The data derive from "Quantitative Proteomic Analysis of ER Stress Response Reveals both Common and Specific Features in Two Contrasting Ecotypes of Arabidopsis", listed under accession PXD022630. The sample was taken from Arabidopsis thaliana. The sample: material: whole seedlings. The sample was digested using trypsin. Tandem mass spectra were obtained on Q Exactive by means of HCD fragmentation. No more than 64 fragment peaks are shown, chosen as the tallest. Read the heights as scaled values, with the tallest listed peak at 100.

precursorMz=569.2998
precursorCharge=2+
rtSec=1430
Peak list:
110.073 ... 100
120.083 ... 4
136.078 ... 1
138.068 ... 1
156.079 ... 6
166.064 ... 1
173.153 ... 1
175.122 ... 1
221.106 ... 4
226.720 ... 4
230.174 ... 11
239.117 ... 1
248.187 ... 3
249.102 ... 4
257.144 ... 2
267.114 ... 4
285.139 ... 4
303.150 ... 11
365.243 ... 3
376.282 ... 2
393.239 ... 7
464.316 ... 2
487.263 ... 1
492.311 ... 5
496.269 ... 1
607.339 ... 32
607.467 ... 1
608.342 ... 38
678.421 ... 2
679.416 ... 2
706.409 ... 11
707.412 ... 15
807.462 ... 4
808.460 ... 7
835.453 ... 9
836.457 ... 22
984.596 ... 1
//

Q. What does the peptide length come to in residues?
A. The peptide has 7 residues.

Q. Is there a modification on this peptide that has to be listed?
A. Yes, as follows: a TMT 6/10/11-plex tag on the N-terminus.

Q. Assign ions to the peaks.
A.
- y2 +HF, 303.150
- b1 +(+229.16)-Y, 393.239
- b2 +V, 492.311
- b3 +D, 607.339
- b4 +V, 706.409
- b5 +E, 835.453
- y2-18, 285.139
- a1, 365.243
- a2, 464.316
- a4, 678.421
- a5, 807.462
- int(EH-28), 239.117
- int(EH-18), 249.102
- int(EH), 267.114
- imm(H), 110.073
- imm(F), 120.083
- imm(Y), 136.078
- intact tag, 230.174

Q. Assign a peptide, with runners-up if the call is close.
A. (+229.16)-YVDVEHF
Certainty: high, 99%
Runners-up: none

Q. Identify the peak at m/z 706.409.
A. mz=706.409; ion=b4; description=the first 4 residues (YVDV), charge 1+

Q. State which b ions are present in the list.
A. b1, b2, b3, b4 and b5.

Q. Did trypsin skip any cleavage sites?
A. Zero missed sites.